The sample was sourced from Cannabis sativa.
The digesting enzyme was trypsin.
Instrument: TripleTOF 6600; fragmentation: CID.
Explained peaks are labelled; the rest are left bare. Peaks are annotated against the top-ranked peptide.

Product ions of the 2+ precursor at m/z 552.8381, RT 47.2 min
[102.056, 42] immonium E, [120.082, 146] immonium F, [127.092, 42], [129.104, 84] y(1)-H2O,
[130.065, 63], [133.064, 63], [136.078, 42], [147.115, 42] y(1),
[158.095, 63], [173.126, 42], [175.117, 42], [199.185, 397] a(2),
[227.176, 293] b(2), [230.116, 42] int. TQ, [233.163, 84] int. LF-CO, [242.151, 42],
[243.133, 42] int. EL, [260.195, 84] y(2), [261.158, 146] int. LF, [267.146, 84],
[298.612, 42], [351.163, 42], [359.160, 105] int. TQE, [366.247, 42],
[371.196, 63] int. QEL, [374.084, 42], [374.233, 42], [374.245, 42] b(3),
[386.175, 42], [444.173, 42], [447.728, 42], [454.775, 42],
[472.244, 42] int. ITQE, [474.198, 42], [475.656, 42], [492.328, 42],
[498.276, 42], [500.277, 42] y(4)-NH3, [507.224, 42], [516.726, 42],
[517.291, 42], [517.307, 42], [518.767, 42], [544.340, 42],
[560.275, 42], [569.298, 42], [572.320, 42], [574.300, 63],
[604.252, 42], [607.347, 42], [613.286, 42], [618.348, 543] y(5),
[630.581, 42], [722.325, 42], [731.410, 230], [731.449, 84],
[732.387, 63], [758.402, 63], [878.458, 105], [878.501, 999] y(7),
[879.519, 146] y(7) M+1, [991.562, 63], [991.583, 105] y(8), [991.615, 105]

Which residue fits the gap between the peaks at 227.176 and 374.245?
The separation is 147.069, consistent with phenylalanine (F) at residue mass 147.068.

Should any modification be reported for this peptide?
No, none.

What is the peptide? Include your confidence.
- ILFITQELK (prob. 0.99)

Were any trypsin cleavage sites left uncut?
There are none.

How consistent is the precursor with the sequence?
Using the theoretical m/z of 552.8368, one obtains an error of +2.4 ppm.